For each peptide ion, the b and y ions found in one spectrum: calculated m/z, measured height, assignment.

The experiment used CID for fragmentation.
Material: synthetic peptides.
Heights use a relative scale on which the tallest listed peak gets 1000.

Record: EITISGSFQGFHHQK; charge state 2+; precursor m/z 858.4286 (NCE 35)
243.134 ... 4 <b2>
275.171 ... 60 <y2>
344.182 ... 54 <b3>
412.230 ... 185 <y3>
441.222 ... 4 <y7++>
457.266 ... 19 <b4>
514.757 ... 27 <y8++>
544.298 ... 26 <b5>
549.289 ... 238 <y4>
558.273 ... 17 <y9++>
586.783 ... 84 <y10++>
601.319 ... 11 <b6>
630.299 ... 283 <y11++>
652.817 ... 44 <b12++>
686.841 ... 288 <y12++>
688.351 ... 17 <b7>
696.358 ... 82 <y5>
721.347 ... 47 <b13++>
737.365 ... 747 <y13++>
753.379 ... 515 <y6>
785.376 ... 323 <b14++>
835.420 ... 27 <b8>
881.438 ... 110 <y7>
963.478 ... 43 <b9>
1020.500 ... 26 <b10>
1028.506 ... 296 <y8>
1115.538 ... 207 <y9>
1167.568 ... 48 <b11>
1172.560 ... 667 <y10>
1259.592 ... 1000 <y11>
1304.627 ... 326 <b12>
1372.676 ... 98 <y12>
1441.686 ... 266 <b13>
1473.723 ... 77 <y13>
1569.745 ... 21 <b14>

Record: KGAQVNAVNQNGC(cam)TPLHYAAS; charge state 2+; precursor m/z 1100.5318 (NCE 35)
385.219 ... 9 <b4>
411.187 ... 15 <y4>
484.288 ... 60 <b5>
548.246 ... 81 <y5>
591.305 ... 2 <b12++>
598.331 ... 35 <b6>
661.330 ... 16 <y6>
669.368 ... 55 <b7>
671.320 ... 20 <b13++>
758.383 ... 197 <y7>
766.352 ... 7 <y14++>
768.436 ... 189 <b8>
770.370 ... 13 <b15++>
801.870 ... 20 <y15++>
826.912 ... 23 <b16++>
859.431 ... 83 <y8>
882.479 ... 109 <b9>
895.442 ... 301 <b17++>
908.426 ... 102 <y17++>
972.455 ... 70 <y18++>
976.973 ... 599 <b18++>
1007.974 ... 4 <y19++>
1010.538 ... 101 <b10>
1012.492 ... 629 <b19++>
1019.461 ... 40 <y9>
1036.484 ... 281 <y20++>
1048.010 ... 1000 <b20++>
1076.483 ... 151 <y10>
1124.581 ... 77 <b11>
1181.602 ... 32 <b12>
1190.526 ... 165 <y11>
1318.584 ... 23 <y12>
1341.633 ... 89 <b13>
1432.627 ... 292 <y13>
1442.681 ... 249 <b14>
1531.696 ... 84 <y14>
1539.733 ... 11 <b15>
1602.733 ... 77 <y15>
1652.817 ... 177 <b16>
1716.776 ... 84 <y16>
1789.876 ... 22 <b17>
1815.844 ... 42 <y17>
1943.903 ... 3 <y18>

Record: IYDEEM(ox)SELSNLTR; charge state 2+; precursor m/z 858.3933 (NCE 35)
276.167 ... 120 <y2>
277.155 ... 49 <b2>
389.251 ... 153 <y3>
392.182 ... 84 <b3>
460.246 ... 1 <y8++>
503.294 ... 429 <y4>
521.224 ... 107 <b4>
533.763 ... 6 <y9++>
590.326 ... 1000 <y5>
598.285 ... 18 <y10++>
650.267 ... 114 <b5>
703.410 ... 620 <y6>
720.320 ... 163 <y12++>
797.302 ... 181 <b6>
801.851 ... 176 <y13++>
832.452 ... 292 <y7>
884.334 ... 56 <b7>
919.484 ... 566 <y8>
1013.377 ... 260 <b8>
1066.520 ... 383 <y9>
1126.461 ... 368 <b9>
1195.562 ... 390 <y10>
1213.493 ... 118 <b10>
1324.605 ... 166 <y11>
1327.536 ... 89 <b11>
1439.632 ... 382 <y12>
1440.620 ... 355 <b12>
1541.668 ... 76 <b13>
1602.695 ... 7 <y13>

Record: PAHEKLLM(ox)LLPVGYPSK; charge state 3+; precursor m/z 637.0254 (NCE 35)
218.103 ... 1 <b4++>
234.145 ... 4 <y2>
247.634 ... 1 <y4++>
276.145 ... 16 <y5++>
282.150 ... 3 <b5++>
306.156 ... 9 <b3>
331.198 ... 40 <y3>
338.692 ... 4 <b6++>
374.205 ... 130 <y7++>
395.235 ... 14 <b7++>
435.199 ... 18 <b4>
468.752 ... 52 <b8++>
487.289 ... 17 <y9++>
494.261 ... 19 <y4>
525.294 ... 200 <b9++>
551.282 ... 95 <y5>
560.807 ... 48 <y10++>
563.294 ... 50 <b5>
581.836 ... 1000 <b10++>
617.349 ... 18 <y11++>
650.351 ... 21 <y6>
676.378 ... 27 <b6>
679.897 ... 5 <b12++>
708.408 ... 18 <b13++>
737.939 ... 11 <y13++>
747.404 ... 823 <y7>
789.462 ... 136 <b7>
860.488 ... 31 <y8>
870.990 ... 76 <y15++>
906.508 ... 13 <y16++>
936.497 ... 19 <b8>
973.572 ... 30 <y9>
1049.581 ... 9 <b9>
1120.607 ... 8 <y10>
1162.665 ... 41 <b10>
1233.691 ... 1 <y11>
1346.775 ... 1 <y12>

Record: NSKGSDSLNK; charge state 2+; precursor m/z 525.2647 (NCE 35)
202.082 ... 43 <b2>
261.156 ... 133 <y2>
295.132 ... 49 <b6++>
330.177 ... 40 <b3>
332.169 ... 6 <y6++>
338.648 ... 18 <b7++>
374.240 ... 28 <y3>
387.199 ... 40 <b4>
395.190 ... 26 <b8++>
424.727 ... 652 <y8++>
452.212 ... 13 <b9++>
461.272 ... 538 <y4>
468.243 ... 431 <y9++>
474.231 ... 35 <b5>
576.299 ... 66 <y5>
589.258 ... 388 <b6>
663.331 ... 119 <y6>
676.290 ... 24 <b7>
720.352 ... 1000 <y7>
789.374 ... 130 <b8>
848.447 ... 164 <y8>
903.417 ... 102 <b9>
935.479 ... 19 <y9>

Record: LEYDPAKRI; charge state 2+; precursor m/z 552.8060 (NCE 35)
243.134 ... 307 <b2>
244.171 ... 27 <y4++>
288.203 ... 40 <y2>
292.698 ... 268 <y5++>
350.211 ... 25 <y6++>
406.197 ... 56 <b3>
409.208 ... 3 <b7++>
416.298 ... 28 <y3>
431.743 ... 822 <y7++>
487.259 ... 192 <b8++>
487.335 ... 192 <y4>
496.264 ... 900 <y8++>
521.224 ... 256 <b4>
584.388 ... 1000 <y5>
618.277 ... 3 <b5>
689.314 ... 14 <b6>
699.415 ... 180 <y6>
817.409 ... 13 <b7>
862.478 ... 353 <y7>
973.510 ... 4 <b8>
991.521 ... 23 <y8>

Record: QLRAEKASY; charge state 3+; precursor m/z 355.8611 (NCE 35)
182.081 ... 442 <y1>
199.629 ... 1 <b3++>
234.626 ... 3 <y4++>
235.148 ... 3 <b4++>
242.150 ... 23 <b2>
269.113 ... 88 <y2>
299.148 ... 20 <y5++>
299.669 ... 20 <b5++>
334.666 ... 1000 <y6++>
340.150 ... 490 <y3>
363.716 ... 23 <b6++>
398.251 ... 109 <b3>
399.235 ... 128 <b7++>
412.717 ... 302 <y7++>
442.751 ... 436 <b8++>
468.245 ... 230 <y4>
469.259 ... 224 <y8++>
469.288 ... 224 <b4>
597.288 ... 24 <y5>
598.331 ... 27 <b5>
668.325 ... 2 <y6>
726.426 ... 2 <b6>

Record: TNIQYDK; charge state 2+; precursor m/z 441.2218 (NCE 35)
147.113 ... 91 <y1>
216.098 ... 487 <b2>
262.140 ... 141 <y2>
277.134 ... 79 <y4++>
329.182 ... 223 <b3>
333.676 ... 209 <y5++>
425.203 ... 366 <y3>
457.241 ... 44 <b4>
553.262 ... 475 <y4>
620.304 ... 99 <b5>
666.346 ... 1000 <y5>
735.331 ... 135 <b6>
780.389 ... 59 <y6>

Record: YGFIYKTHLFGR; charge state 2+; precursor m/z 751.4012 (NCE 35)
221.092 ... 28 <b2>
232.140 ... 34 <y2>
368.160 ... 305 <b3>
379.209 ... 202 <y3>
429.751 ... 44 <y7++>
437.229 ... 4 <b7++>
481.245 ... 109 <b4>
492.293 ... 148 <y4>
511.283 ... 137 <y8++>
562.300 ... 81 <b9++>
567.825 ... 194 <y9++>
629.352 ... 438 <y5>
635.835 ... 8 <b10++>
641.359 ... 221 <y10++>
644.308 ... 114 <b5>
664.345 ... 17 <b11++>
669.870 ... 198 <y11++>
730.399 ... 1000 <y6>
772.403 ... 94 <b6>
858.494 ... 666 <y7>
873.451 ... 126 <b7>
1010.509 ... 75 <b8>
1021.558 ... 915 <y8>
1123.594 ... 121 <b9>
1134.642 ... 120 <y9>
1270.662 ... 50 <b10>
1281.710 ... 10 <y10>
1327.683 ... 34 <b11>
1338.732 ... 4 <y11>

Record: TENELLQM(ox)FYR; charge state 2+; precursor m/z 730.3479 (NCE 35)
231.098 ... 48 <b2>
338.182 ... 227 <y2>
345.140 ... 38 <b3>
380.676 ... 1 <y5++>
437.218 ... 10 <y6++>
474.183 ... 138 <b4>
485.251 ... 280 <y3>
493.760 ... 12 <y7++>
558.281 ... 6 <y8++>
587.267 ... 194 <b5>
615.303 ... 374 <y9++>
632.286 ... 453 <y4>
679.824 ... 16 <y10++>
700.351 ... 261 <b6>
760.345 ... 1000 <y5>
828.410 ... 101 <b7>
873.429 ... 871 <y6>
975.445 ... 99 <b8>
986.513 ... 404 <y7>
1115.555 ... 122 <y8>
1122.514 ... 135 <b9>
1229.598 ... 181 <y9>
1285.577 ... 163 <b10>
1358.641 ... 1 <y10>

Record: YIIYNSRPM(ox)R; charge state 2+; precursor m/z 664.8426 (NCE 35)
277.155 ... 468 <b2>
388.695 ... 10 <y6++>
390.239 ... 231 <b3>
419.207 ... 403 <y3>
455.743 ... 6 <b7++>
470.227 ... 51 <y7++>
504.269 ... 51 <b8++>
526.769 ... 173 <y8++>
553.302 ... 105 <b4>
575.308 ... 69 <y4>
583.311 ... 72 <y9++>
667.345 ... 13 <b5>
754.377 ... 33 <b6>
776.383 ... 60 <y6>
910.478 ... 1000 <b7>
939.447 ... 88 <y7>
1007.531 ... 4 <b8>
1052.531 ... 57 <y8>
1154.566 ... 305 <b9>
1165.615 ... 27 <y9>

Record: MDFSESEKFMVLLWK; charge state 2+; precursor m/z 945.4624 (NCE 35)
333.192 ... 192 <y2>
394.143 ... 34 <b3>
446.276 ... 145 <y3>
481.175 ... 18 <b4>
551.232 ... 7 <b9++>
559.360 ... 179 <y4>
597.341 ... 6 <y9++>
610.218 ... 28 <b5>
616.752 ... 14 <b10++>
640.857 ... 25 <y10++>
658.429 ... 79 <y5>
666.286 ... 39 <b11++>
697.250 ... 21 <b6>
705.378 ... 56 <y11++>
722.828 ... 56 <b12++>
748.895 ... 143 <y12++>
779.370 ... 21 <b13++>
789.469 ... 136 <y6>
822.429 ... 1000 <y13++>
826.292 ... 62 <b7>
879.942 ... 113 <y14++>
936.538 ... 564 <y7>
954.387 ... 19 <b8>
1064.633 ... 218 <y8>
1101.456 ... 98 <b9>
1193.675 ... 97 <y9>
1232.496 ... 91 <b10>
1280.707 ... 234 <y10>
1331.565 ... 153 <b11>
1409.750 ... 61 <y11>
1444.649 ... 174 <b12>
1496.782 ... 46 <y12>
1557.733 ... 282 <b13>
1643.850 ... 3 <y13>
1743.812 ... 57 <b14>

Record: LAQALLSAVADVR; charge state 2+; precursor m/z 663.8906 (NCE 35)
274.187 ... 295 <y2>
313.187 ... 79 <b3>
384.224 ... 88 <b4>
389.214 ... 438 <y3>
460.251 ... 515 <y4>
497.308 ... 333 <b5>
507.801 ... 2 <y10++>
559.320 ... 609 <y5>
571.830 ... 226 <y11++>
607.349 ... 27 <y12++>
610.392 ... 669 <b6>
630.357 ... 589 <y6>
697.424 ... 293 <b7>
717.389 ... 1000 <y7>
768.461 ... 272 <b8>
830.473 ... 818 <y8>
867.530 ... 507 <b9>
938.567 ... 488 <b10>
943.557 ... 209 <y9>
1014.594 ... 155 <y10>
1053.594 ... 146 <b11>
1142.653 ... 12 <y11>
1152.662 ... 127 <b12>